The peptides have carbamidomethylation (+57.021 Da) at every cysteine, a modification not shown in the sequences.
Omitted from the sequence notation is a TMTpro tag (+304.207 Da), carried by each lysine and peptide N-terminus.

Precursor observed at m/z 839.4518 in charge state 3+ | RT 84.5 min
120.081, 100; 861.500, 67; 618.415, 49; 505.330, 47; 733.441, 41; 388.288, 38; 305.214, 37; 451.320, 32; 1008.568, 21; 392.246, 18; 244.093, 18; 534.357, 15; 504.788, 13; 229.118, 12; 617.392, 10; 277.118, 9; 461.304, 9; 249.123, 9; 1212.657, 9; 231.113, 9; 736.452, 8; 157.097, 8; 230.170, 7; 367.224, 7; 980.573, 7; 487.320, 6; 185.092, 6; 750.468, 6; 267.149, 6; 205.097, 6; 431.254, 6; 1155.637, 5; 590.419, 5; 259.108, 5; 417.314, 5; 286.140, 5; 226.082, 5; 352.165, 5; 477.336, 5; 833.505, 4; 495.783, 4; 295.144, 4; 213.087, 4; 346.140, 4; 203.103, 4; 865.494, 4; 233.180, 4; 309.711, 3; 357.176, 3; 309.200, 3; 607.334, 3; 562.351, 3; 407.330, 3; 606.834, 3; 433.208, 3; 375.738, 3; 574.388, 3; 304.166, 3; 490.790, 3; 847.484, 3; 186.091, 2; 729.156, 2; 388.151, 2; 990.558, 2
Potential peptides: {"SLIDQFFGVEFETTM[Oxidation]K": "high, 90%"}
Modifications: oxidation on M15 | Elemental formula: C103[13C]14H180N20[15N]4O34S | Precursor error: +6.8 ppm | Explained intensity: 78% | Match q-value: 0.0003 | From protein: Ubiquitin carboxyl-terminal hydrolase (Usp14, Q5U2N2)
Peaks accounted for: 120.081 = immonium F, 861.500 = b5, 618.415 = b3, 505.330 = b2, 733.441 = b4, 305.214 = whole tag, 451.320 = y1, 1008.568 = b6, 392.246 = b1, 244.093 = internal-DQ, 534.357 = y2-CH4SO, 229.118 = internal-ID, 277.118 = internal-EF, 249.123 = internal-EF-CO, 1212.657 = b8, 736.452 = y4-CH4SO, 157.097 = internal-GV, 980.573 = a6, 487.320 = b2-H2O, 185.092 = internal-TT-H2O, 267.149 = internal-FF-CO, 205.097 = internal-FG, 1155.637 = b7, 590.419 = a3, 259.108 = internal-EF-H2O, 286.140 = internal-GVE, 352.165 = internal-FFG, 477.336 = a2, 833.505 = a5, 295.144 = internal-FF, 203.103 = internal-TT, 865.494 = y5-CH4SO, 357.176 = internal-IDQ, 433.208 = internal-FGVE, 304.166 = internal-FGV, 990.558 = b6-H2O

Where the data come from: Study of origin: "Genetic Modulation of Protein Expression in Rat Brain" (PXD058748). Sample: Rattus norvegicus. Sample conditions: material: whole brain. Enzyme: trypsin. Measured on Orbitrap Fusion (HCD).